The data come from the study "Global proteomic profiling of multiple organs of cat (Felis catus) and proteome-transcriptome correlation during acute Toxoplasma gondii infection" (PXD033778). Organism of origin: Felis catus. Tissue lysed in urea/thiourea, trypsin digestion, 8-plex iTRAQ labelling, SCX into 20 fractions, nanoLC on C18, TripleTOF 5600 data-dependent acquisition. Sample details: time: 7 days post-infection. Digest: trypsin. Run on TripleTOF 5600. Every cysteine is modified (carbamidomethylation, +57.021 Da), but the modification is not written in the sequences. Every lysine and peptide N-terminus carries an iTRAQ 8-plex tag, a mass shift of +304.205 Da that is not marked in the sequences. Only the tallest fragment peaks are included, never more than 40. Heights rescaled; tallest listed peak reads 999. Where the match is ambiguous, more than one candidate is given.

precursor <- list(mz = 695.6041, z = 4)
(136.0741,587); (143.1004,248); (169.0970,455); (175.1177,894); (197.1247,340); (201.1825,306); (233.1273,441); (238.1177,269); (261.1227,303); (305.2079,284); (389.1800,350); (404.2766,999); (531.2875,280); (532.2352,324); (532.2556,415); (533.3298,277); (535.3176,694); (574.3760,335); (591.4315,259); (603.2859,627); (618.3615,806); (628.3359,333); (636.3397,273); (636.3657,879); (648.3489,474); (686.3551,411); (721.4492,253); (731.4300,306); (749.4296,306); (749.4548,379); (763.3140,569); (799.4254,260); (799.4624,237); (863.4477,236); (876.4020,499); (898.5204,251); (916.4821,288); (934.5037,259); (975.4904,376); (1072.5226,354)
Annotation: y1 +R = 175.1177, y4++ +GQD = 238.1177, y5 +G = 532.2556, y6 +A = 603.2859, y7 +C = 763.3140, y8 +I = 876.4020, y10 +PV = 1072.5226, b1 +V = 404.2766, b2 +M = 535.3176, b3 +T = 636.3657, b4 +I = 749.4548, b3-H2O = 618.3615, b4-H2O = 731.4300, internal PA = 169.0970, internal PY-CO = 233.1273, internal PY = 261.1227, internal PYQ = 389.1800, immonium Y = 136.0741
Interpretation: VMTIPYQPMPASSPVICAGGQDR
Match probability: 99%
Alternatives: -
PTMs: only the fixed ones; Formula: C113[13C]7H195N32[15N]O36S3; Bonds covered: 11 of 22; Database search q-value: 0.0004; Protein: K Homology domain-containing protein (PCBP1, A0ABI7ZIP3); Position in protein: 178-200; Organism: Felis catus; Residues whose order the peaks leave open: P5-S13, P14-V15, G20-D22